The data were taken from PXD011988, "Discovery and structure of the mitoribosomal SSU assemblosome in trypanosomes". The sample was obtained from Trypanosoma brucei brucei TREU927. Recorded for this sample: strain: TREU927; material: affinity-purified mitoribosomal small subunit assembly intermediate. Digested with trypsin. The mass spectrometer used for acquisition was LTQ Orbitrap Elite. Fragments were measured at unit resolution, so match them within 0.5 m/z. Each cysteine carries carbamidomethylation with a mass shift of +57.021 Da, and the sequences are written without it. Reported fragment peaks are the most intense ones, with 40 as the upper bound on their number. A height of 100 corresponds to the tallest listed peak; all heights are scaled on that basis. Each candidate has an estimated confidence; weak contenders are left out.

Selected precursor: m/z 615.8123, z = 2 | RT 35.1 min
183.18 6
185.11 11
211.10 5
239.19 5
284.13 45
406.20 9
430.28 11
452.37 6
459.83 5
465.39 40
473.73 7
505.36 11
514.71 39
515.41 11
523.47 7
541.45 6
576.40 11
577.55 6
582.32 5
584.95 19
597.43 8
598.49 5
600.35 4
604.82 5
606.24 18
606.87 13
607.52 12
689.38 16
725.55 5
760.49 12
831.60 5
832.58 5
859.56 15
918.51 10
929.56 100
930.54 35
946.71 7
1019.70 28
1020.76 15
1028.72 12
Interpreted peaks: 582.32 is y4, 929.56 is y7 +PSY, 465.39 is y7(2+), 1028.72 is y8 +V, 514.71 is y8(2+), 185.11 is b2-H2O, 284.13 is b3-H2O, 606.87 is precursor-H2O(2+), 930.54 is y7 isotope
Rank 1: TTVPSYYMIR [good, 90%]
PTMs: none | Calculated monoisotopic mass: 1229.6114 Da | Mass error: -1.1 ppm | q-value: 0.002 | Protein's organism: Trypanosoma brucei | Measured neutral mass: 1229.610 Da | Stretches of unproven order: P4-Y6, Y7-R10